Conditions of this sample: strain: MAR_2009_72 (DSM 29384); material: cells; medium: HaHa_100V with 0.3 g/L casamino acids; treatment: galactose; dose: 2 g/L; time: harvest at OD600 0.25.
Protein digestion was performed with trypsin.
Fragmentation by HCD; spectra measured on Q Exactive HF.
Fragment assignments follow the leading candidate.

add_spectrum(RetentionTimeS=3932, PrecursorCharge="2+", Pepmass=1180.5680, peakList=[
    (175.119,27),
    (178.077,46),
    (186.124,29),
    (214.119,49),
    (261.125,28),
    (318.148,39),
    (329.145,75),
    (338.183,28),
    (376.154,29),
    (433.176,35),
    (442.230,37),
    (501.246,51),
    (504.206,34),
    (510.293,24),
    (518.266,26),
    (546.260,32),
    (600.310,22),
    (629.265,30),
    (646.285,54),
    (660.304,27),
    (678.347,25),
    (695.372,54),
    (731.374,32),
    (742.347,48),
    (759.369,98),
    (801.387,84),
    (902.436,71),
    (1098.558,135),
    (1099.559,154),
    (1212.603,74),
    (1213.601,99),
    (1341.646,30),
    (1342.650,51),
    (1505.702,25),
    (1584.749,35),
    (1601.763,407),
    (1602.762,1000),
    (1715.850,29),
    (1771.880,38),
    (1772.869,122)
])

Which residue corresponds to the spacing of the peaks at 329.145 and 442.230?
The step is 113.085; leucine or isoleucine (L/I) has residue mass 113.084 and matches it.

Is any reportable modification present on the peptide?
Yes - oxidation on M5.

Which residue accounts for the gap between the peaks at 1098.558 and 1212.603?
Subtraction gives 114.045, which matches the residue mass of asparagine (N) (114.043).

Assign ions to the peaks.
175.119 y1 +R; 338.183 y2 +Y; 501.246 y3 +Y; 600.310 y4 +V; 801.387 y7 +GGS; 902.436 y8 +T; 1098.558 y10 +PV; 1212.603 y11 +N; 1341.646 y12 +E; 1601.763 y14 +PY; 1771.880 y16 +GL; 214.119 b2 +NV; 329.145 b3 +D; 442.230 b4 +L; 646.285 b6 +M[Oxidation]G; 759.369 b7 +L; 1584.749 y14-17; 629.265 b6-17; 695.372 b7-64; 742.347 b7-17; 186.124 a2; 731.374 a7; 261.125 internal LM[Oxidation]; 318.148 internal LM[Oxidation]G; 376.154 internal DLM[Oxidation]; 433.176 internal DLM[Oxidation]G; 504.206 internal PYEN; 1099.559 y10 M+1; 1213.601 y11 M+1

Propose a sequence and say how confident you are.
1) NVDLM[Oxidation]GLPYENPVTGGSVYYR | secure

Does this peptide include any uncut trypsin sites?
Count: 0.

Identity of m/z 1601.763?
At m/z 1601.763 the ion is y14, which denotes the last 14 residues (PYENPVTGGSVYYR), charge 1+.

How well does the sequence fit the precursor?
The m/z should be 1180.5650 in theory, so the error is +2.5 ppm.